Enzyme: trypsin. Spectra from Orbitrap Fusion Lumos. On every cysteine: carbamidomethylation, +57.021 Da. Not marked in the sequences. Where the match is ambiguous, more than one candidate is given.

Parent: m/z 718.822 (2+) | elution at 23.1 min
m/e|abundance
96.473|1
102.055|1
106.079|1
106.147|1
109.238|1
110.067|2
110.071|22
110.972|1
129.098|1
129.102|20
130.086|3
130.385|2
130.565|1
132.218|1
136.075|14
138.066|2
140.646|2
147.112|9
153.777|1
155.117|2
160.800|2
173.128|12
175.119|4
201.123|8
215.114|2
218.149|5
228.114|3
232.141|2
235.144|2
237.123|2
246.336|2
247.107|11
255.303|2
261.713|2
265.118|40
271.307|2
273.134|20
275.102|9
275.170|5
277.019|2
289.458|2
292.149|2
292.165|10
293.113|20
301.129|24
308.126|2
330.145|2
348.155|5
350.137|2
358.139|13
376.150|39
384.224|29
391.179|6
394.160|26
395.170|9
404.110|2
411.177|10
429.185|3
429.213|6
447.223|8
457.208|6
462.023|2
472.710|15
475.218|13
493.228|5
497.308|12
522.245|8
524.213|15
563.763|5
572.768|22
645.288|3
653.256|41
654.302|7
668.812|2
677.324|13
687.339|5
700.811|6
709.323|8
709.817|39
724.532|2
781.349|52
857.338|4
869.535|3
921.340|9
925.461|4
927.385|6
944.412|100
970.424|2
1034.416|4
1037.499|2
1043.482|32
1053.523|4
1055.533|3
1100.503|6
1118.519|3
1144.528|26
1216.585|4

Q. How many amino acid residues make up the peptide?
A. It has 11 residues.

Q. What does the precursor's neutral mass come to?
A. With 1.00728 as the proton mass, (m/z − 1.00728) × 2 = 1435.629 Da.

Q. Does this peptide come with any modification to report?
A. Yes, it is modified: dioxidation on M9.

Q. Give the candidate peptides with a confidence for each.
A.
#1 EYTVYKEEM(diox)GR: probable

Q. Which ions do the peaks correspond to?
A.
102.06,a1
136.08,imm(Y)
173.13,internal-TV-CO
175.12,y1
201.12,internal-TV
215.11,y2-NH3
232.14,y2
265.12,a2
275.10,b2-H2O
292.17,internal-YK
293.11,b2
376.15,b3-H2O
391.18,y6^2
394.16,b3
395.17,y3
472.71,y7^2
475.22,b4-H2O
493.23,b4
522.25,y8^2
524.21,y4
563.76,y9-H2O^2
572.77,y9^2
645.29,y10-H2O^2
653.26,y5
654.30,y10^2
709.82,precursor-H2O^2
781.35,y6
927.39,y7-NH3
944.41,y7
1043.48,y8
1144.53,y9

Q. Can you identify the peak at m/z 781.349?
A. You are looking at y6 at m/z 781.349, which corresponds to the last 6 residues (KEEMGR), charge 1+.

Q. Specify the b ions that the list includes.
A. b2, b3 and b4.

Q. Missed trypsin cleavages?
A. The chain stayed uncut after K6, which makes 1.